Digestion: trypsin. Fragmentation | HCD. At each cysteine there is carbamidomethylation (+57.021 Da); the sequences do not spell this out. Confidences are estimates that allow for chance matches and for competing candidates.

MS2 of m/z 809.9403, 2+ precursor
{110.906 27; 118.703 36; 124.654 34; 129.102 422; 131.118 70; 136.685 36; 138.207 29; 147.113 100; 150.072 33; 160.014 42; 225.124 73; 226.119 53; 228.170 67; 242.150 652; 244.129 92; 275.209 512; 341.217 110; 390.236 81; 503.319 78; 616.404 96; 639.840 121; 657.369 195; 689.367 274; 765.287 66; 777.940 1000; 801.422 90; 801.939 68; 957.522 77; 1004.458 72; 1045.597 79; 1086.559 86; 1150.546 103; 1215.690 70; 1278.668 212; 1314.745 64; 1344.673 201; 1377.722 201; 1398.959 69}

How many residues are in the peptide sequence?
A total of 13 residues.

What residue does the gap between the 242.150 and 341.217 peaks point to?
The residue matching the gap of 99.067 is valine (V), residue mass 99.068.

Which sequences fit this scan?
IQVKEM(ox)EELLDKK
Reliability: very strong, 99%

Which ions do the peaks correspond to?
777.94 p-CH4SO++, 242.15 b2, 275.21 y2, 129.10 y1-H2O, 689.37 y11++, 1278.67 y10, 1377.72 y11, 1344.67 b11, 657.37 y11-CH4SO++, 639.84 y10++, 341.22 b3, 1150.55 y9, 147.11 y1, 616.40 y5, 244.13 DK internal, 801.42 p-NH3++, 390.24 y3, 503.32 y4, 957.52 y8-CH4SO, 225.12 b2-NH3, 228.17 VK internal

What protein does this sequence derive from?
Coiled-coil domain-containing protein 102B (CCDC102B, Q68D86), residues 385 to 397.

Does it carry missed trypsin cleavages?
Yes, 2; the enzyme did not cut after K4 and K12.

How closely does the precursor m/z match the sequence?
Theory gives m/z 809.9397; the error is then +0.8 ppm.

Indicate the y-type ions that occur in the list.
y1, y2, y3, y4, y5, y9, y10 and y11.